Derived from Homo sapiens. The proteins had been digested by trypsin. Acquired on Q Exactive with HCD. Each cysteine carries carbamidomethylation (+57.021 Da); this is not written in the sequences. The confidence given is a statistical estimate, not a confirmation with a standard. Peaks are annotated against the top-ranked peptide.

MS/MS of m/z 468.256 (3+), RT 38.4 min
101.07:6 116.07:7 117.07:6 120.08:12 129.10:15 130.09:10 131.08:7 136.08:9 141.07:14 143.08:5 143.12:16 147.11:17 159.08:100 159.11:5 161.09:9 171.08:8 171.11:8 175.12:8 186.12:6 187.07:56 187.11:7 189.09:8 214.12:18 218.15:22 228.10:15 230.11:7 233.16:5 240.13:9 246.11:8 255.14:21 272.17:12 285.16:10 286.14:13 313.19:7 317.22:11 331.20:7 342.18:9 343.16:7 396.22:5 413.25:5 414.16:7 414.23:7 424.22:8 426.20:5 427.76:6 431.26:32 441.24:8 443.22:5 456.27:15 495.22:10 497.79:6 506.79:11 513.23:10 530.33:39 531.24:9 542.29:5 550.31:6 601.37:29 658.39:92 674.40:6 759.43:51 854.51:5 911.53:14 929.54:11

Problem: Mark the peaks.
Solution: {"y1-H2O": 129.10, "y1-NH3": 130.09, "AV-CO internal": 143.12, "y1": 147.11, "a2": 159.08, "y3²⁺": 159.11, "ST-CO internal": 161.09, "ST-H2O internal": 171.08, "AV internal": 171.11, "VN-CO internal": 186.12, "b2": 187.07, "VS internal": 187.11, "ST internal": 189.09, "VN internal": 214.12, "y2": 218.15, "STG-H2O internal": 228.10, "TGA internal": 230.11, "STG internal": 246.11, "AVN internal": 285.16, "b3": 286.14, "VNV internal": 313.19, "y3": 317.22, "GAVN internal": 342.18, "y4-H2O": 413.25, "y4-NH3": 414.23, "y9-H2O²⁺": 427.76, "y4": 431.26, "y10-H2O²⁺": 456.27, "y11-H2O²⁺": 506.79, "b6-H2O": 513.23, "y5": 530.33, "b6": 531.24, "y12-H2O²⁺": 550.31, "y6": 601.37, "y7": 658.39, "y8": 759.43, "y9-H2O": 854.51, "y10-H2O": 911.53, "y10": 929.54}

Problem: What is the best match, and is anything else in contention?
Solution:
* DAVSTGLTGAVNVAK (very high, 99%)

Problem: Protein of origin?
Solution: Perilipin-4 (PLIN4, Q96Q06), residues 500 to 514.

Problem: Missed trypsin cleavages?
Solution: None.

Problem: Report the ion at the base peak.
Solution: The annotation at m/z 159.08 is a2, which stands for the first 2 residues (DA), charge 1+, minus CO.

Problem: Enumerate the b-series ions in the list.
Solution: b2, b3 and b6.